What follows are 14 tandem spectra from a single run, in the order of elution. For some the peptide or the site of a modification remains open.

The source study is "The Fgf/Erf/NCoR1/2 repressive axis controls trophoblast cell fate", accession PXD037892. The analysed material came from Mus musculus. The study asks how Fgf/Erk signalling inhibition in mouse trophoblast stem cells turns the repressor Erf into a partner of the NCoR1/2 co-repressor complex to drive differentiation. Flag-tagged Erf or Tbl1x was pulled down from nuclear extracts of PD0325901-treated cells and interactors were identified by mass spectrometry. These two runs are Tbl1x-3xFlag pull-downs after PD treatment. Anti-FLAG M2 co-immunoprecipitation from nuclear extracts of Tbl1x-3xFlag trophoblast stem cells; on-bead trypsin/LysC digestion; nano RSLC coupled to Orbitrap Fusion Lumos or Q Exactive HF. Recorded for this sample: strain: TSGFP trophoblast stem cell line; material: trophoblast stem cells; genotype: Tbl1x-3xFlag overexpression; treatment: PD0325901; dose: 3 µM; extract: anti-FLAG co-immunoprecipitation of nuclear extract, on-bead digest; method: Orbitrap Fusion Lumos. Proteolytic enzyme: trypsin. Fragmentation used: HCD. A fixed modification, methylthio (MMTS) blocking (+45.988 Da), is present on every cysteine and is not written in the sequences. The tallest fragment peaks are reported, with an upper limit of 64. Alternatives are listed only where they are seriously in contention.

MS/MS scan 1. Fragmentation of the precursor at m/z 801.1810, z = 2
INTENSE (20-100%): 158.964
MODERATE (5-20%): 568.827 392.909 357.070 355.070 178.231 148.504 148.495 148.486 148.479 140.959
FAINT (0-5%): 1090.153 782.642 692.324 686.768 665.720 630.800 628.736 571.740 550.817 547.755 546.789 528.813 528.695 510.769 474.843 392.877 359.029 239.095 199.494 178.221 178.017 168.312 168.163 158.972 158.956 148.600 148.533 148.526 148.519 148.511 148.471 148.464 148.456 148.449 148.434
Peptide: no reliable match

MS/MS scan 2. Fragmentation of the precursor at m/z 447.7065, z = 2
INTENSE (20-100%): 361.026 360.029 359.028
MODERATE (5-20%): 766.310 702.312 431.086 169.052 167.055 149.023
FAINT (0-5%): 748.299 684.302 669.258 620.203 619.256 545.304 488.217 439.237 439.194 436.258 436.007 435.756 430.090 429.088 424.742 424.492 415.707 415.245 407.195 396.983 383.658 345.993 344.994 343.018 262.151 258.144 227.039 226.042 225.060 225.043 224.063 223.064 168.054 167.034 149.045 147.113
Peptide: KPM(ox)DMEK 0.90
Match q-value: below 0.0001 | Order taken from the database: M3-D4
What each peak is:
mz,ion
147.113,y1
258.144,y2-H2O
383.658,y6^2+
407.195,y3
415.707,precursor-CH4SO^2+
439.194,precursor-NH3^2+
488.217,b4
619.256,b5
669.258,y5
684.302,b6-CH4SO
702.312,y6-CH4SO
748.299,b6
766.310,y6

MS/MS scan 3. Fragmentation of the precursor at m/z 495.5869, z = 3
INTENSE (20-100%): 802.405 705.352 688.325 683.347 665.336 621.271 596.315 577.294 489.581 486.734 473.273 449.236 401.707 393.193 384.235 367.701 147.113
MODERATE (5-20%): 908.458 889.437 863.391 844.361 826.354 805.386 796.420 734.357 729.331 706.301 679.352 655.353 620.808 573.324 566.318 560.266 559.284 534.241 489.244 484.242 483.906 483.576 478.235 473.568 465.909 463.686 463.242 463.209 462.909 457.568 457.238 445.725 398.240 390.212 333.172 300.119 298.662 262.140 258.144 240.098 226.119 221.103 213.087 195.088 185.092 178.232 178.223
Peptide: RLNPDSPQQSSQK 0.99
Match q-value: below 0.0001 | Order taken from the database: R1-N3, P4-D5, S10-Q12
What each peak is:
mz,ion
147.113,y1
185.092,int(SP)
213.087,int(PD)
226.119,int(PQ)
258.144,y2-NH3
298.662,b5^2+
300.119,int(PDS)
333.172,b6-H2O^2+
384.235,b3
393.193,y7-NH3^2+
401.707,y7^2+
445.725,b8-H2O^2+
449.236,y4
489.581,precursor-H2O^3+
559.284,y5-H2O
560.266,y5-NH3
577.294,y5
596.315,b5
655.353,a6
665.336,b6-H2O
683.347,b6
688.325,y6-NH3
705.352,y6
802.405,y7
889.437,y8
908.458,b8

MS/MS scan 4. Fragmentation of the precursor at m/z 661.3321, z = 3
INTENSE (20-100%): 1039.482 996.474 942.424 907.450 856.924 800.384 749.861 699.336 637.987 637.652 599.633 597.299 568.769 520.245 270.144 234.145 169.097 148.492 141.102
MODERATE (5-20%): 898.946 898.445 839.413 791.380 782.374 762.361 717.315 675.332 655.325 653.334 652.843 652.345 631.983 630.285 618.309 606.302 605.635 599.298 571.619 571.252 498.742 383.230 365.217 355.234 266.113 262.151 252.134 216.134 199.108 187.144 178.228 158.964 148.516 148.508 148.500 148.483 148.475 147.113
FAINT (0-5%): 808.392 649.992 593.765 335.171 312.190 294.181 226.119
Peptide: unidentified

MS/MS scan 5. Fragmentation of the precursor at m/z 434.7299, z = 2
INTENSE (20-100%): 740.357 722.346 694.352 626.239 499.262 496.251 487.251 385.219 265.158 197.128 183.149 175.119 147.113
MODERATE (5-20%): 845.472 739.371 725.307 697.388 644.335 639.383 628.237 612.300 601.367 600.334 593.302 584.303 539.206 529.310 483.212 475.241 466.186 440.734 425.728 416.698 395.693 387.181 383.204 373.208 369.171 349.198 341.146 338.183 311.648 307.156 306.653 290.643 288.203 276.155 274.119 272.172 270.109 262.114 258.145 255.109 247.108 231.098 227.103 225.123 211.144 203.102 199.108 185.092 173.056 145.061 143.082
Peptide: (pyro)-QLDRPEK 0.99
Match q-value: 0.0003 | Order taken from the database: Q1-L2
What each peak is:
mz,ion
147.113,y1
197.128,a2
225.123,b2
258.145,y2-H2O
265.158,y4^2+
276.155,y2
373.208,y3
383.204,int(RPE)
385.219,int(LDR)
425.728,precursor-H2O^2+
496.251,b4
529.310,y4
593.302,b5
644.335,y5
694.352,a6
722.346,b6

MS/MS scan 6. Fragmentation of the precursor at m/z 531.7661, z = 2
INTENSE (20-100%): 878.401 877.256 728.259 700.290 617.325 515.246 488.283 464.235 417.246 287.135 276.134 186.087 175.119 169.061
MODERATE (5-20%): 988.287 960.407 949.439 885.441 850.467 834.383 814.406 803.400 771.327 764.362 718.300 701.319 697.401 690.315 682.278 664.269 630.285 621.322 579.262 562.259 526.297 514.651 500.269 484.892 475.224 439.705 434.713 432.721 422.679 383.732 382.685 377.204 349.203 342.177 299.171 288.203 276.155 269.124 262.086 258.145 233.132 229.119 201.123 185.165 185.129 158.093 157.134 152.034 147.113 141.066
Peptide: LANM(ox)EAEIR 0.99
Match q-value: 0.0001 | Order taken from the database: none
What each peak is:
mz,ion
157.134,a2
158.093,y1-NH3
175.119,y1
185.129,b2
288.203,y2
299.171,b3
382.685,y6^2+
417.246,y3
439.705,y7^2+
475.224,y8^2+
488.283,y4
617.325,y5
764.362,y6
814.406,y7-CH4SO
878.401,y7
885.441,y8-CH4SO
949.439,y8
Likely interfering peptide: GQCCDSTEK/2 at m/z 531.67, with y1 147.113, b2 186.087, y2 276.155, y3 377.204, y4 464.235, y5 579.262, y6 728.259, y7 877.256

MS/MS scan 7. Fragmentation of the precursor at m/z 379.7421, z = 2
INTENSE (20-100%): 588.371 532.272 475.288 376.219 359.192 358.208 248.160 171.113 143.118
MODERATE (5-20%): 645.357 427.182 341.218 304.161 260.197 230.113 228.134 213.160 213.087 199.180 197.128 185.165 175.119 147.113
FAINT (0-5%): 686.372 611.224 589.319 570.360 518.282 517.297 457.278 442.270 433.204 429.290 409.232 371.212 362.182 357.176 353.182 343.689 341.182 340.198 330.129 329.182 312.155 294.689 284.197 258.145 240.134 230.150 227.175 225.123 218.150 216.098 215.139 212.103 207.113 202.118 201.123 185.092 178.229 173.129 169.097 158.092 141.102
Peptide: GILVQTK 0.70 / none of these 0.30
What each peak is:
mz,ion
143.118,a2
147.113,y1
171.113,b2
185.165,int(LV-CO)
199.180,int(IL-CO)
202.118,int(QT-CO)
212.103,int(QT-H2O)
213.160,int(LV)
227.175,int(IL)
228.134,int(VQ)
230.113,int(QT)
230.150,y2-H2O
248.160,y2
284.197,b3
294.689,y5^2+
329.182,int(VQT)
341.218,int(LVQ)
358.208,y3-H2O
359.192,y3-NH3
376.219,y3
457.278,y4-H2O
475.288,y4
570.360,y5-H2O
588.371,y5

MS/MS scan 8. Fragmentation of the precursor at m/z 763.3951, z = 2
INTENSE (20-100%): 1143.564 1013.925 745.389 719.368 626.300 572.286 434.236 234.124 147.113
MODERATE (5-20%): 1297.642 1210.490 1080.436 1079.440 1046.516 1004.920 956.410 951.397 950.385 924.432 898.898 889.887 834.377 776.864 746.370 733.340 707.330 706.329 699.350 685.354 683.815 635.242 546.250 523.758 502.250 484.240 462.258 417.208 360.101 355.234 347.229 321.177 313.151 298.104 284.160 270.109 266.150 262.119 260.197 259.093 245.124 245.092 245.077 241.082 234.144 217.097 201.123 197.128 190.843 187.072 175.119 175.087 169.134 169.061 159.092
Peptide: VSPVPPSGTAAGTEQK 0.50 / none of these 0.50
What each peak is:
mz,ion
147.113,y1
266.150,b3-H2O
284.160,b3
523.758,y11^2+
572.286,y12^2+
1046.516,y11
1143.564,y12

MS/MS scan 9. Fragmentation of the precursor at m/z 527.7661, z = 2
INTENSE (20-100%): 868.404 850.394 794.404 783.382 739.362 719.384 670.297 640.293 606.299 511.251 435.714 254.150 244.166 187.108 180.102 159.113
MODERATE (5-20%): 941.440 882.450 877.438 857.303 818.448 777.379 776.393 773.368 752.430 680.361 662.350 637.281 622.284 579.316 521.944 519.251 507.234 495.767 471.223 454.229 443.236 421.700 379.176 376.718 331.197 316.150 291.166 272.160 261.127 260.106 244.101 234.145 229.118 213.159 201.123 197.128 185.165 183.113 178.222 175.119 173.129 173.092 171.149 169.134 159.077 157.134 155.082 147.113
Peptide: LM(ox)NTTFSPK 0.99
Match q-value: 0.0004 | Order taken from the database: T5-F6
What each peak is:
mz,ion
147.113,y1
197.128,b2-CH4SO
244.166,y2
261.127,b2
331.197,y3
471.223,y8^2+
495.767,precursor-CH4SO^2+
519.251,precursor-NH3^2+
579.316,y5
662.350,y6-H2O
680.361,y6
776.393,y7-H2O
777.379,y7-NH3
794.404,y7
877.438,y8-CH4SO
941.440,y8
Likely interfering peptide: ATVLYQGM(ox)R/2 at m/z 527.77, with b2 173.092, y1 175.119, b3 272.160, y3 379.176, y4 507.234, y5 670.297, y6 783.382, y7 882.450

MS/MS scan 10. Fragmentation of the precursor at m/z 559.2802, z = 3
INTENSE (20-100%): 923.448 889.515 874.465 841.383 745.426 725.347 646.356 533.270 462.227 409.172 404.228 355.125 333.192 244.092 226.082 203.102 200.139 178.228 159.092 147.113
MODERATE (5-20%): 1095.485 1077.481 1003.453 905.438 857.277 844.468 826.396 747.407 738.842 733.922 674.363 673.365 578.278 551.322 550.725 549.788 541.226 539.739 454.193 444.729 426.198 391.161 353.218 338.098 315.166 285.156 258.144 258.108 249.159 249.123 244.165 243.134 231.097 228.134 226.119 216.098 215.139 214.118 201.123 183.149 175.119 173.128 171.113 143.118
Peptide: unidentified

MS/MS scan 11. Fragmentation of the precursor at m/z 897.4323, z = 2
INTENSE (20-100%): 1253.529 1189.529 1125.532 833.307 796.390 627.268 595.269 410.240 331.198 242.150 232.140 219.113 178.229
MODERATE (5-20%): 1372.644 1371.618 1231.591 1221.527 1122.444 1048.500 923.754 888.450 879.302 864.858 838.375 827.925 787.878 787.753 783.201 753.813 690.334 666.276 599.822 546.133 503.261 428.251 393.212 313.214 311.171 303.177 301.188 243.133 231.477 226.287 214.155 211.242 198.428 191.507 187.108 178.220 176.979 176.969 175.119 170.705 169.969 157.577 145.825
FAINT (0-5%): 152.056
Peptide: QLSVIPPM(ox)M(ox)FDAEQR 0.90
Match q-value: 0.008 | Order taken from the database: Q1-L2, S3-V4, P6-D11, A12-E13
What each peak is:
mz,ion
175.119,y1
214.155,a2
242.150,b2
301.188,a3
303.177,y2
311.171,b3-H2O
410.240,b4-H2O
428.251,b4
503.261,y4
595.269,y10-CH4SO^2+
627.268,y10^2+
1189.529,y10-CH4SO
1253.529,y10

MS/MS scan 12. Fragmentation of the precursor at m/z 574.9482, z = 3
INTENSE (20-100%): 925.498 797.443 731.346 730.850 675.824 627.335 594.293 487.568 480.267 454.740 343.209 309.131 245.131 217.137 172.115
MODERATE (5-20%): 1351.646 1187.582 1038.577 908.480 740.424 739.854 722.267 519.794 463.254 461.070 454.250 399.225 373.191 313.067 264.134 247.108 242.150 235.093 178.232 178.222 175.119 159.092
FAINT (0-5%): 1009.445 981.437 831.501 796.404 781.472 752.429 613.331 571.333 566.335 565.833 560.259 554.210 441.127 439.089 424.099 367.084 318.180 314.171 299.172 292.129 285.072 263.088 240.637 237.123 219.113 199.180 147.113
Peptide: MLQYCLQGLFHPAR 0.99
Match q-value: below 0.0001 | Order taken from the database: P12-A13
What each peak is:
mz,ion
175.119,y1
217.137,a2
235.093,int(CL-CO)
240.637,y4^2+
242.150,int(LQ)
245.131,b2
263.088,int(CL)
264.134,int(QY-CO)
285.072,int(YC-CO)
292.129,int(QY)
299.172,int(LQG)
313.067,int(YC)
314.171,y5^2+
318.180,int(GLF)
343.209,y3
373.191,b3
399.225,y7^2+
441.127,int(QYC)
454.740,y8-NH3^2+
463.254,y8^2+
480.267,y4
519.794,y9^2+
554.210,int(LQYC)
594.293,y10^2+
627.335,y5
675.824,y11^2+
731.346,y12-NH3^2+
739.854,y12^2+
740.424,y6
796.404,y13^2+
797.443,y7
908.480,y8-NH3
925.498,y8
1038.577,y9
1187.582,y10

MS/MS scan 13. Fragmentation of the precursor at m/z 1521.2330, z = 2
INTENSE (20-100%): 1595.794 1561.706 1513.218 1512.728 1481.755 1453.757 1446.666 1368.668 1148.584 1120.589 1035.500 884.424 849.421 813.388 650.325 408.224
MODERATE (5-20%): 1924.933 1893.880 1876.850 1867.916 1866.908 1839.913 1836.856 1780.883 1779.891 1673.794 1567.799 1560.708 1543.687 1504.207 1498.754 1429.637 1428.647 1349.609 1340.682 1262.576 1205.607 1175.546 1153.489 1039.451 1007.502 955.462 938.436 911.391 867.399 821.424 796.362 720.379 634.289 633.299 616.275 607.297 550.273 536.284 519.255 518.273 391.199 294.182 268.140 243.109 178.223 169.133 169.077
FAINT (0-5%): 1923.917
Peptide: (pyro)-QRPGQGLEWIGRIAPGSGSTYYNEM(ox)FK 0.90
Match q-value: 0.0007 | Order taken from the database: Q1-R2, P3-Q5, R12-M25, F26-K27
What each peak is:
mz,ion
243.109,int(GQG)
268.140,b2
294.182,y2
550.273,b5
607.297,b6
720.379,b7
821.424,a8
849.421,b8
938.436,y17-H2O^2+
1007.502,a9
1035.500,b9
1120.589,a10
1148.584,b10
1205.607,b11
1512.728,precursor-NH3^2+
1513.218,precursor-NH3^2+ iso1
1836.856,y16
1876.850,y17-NH3
1893.880,y17

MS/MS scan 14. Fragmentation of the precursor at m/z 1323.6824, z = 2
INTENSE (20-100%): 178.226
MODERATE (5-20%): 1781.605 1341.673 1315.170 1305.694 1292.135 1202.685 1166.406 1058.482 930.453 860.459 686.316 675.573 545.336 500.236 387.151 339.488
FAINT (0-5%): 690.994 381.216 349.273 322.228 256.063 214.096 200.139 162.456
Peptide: SPSDLWKEDLAVFIEELEVVEAK 0.90
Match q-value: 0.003 | Order taken from the database: S1-D4, K7-D9, L10-V12, F13-E16, L17-E18, V19-K23
What each peak is:
mz,ion
200.139,y2-H2O
387.151,b4
500.236,b5
545.336,y5
686.316,b6
930.453,b16^2+
1058.482,b9
1305.694,y11
1315.170,precursor-NH3^2+
1341.673,b12